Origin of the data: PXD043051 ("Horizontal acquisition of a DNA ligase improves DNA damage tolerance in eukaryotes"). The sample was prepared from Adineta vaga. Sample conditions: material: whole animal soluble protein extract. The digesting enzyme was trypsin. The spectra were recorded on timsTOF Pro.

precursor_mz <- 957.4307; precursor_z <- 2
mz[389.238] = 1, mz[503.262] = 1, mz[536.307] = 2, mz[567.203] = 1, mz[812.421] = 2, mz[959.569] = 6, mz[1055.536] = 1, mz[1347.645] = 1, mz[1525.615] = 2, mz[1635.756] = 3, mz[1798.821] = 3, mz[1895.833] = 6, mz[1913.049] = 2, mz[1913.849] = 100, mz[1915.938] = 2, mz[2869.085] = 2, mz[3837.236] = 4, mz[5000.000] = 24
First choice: DYSNSYEKDFEFIEK
Estimated probability: 90%
Modified residues: none
Formula: C87H120N18O31
Calculated monoisotopic mass: 1912.8367 Da
Precursor mass error: +5.3 ppm
Share of listed intensity explained: 71%
Neutral mass: 1912.847 Da
Residues the ladder does not order: S3-S5, Y6-E7, K8-D9, F10-E11, I13-K15
Fragment annotation: {"389.238": "y3", "536.307": "y4", "567.203": "b5", "812.421": "y6", "1055.536": "y8", "1347.645": "y10", "1525.615": "b12", "1635.756": "y13", "1798.821": "y14", "1913.849": "precursor"}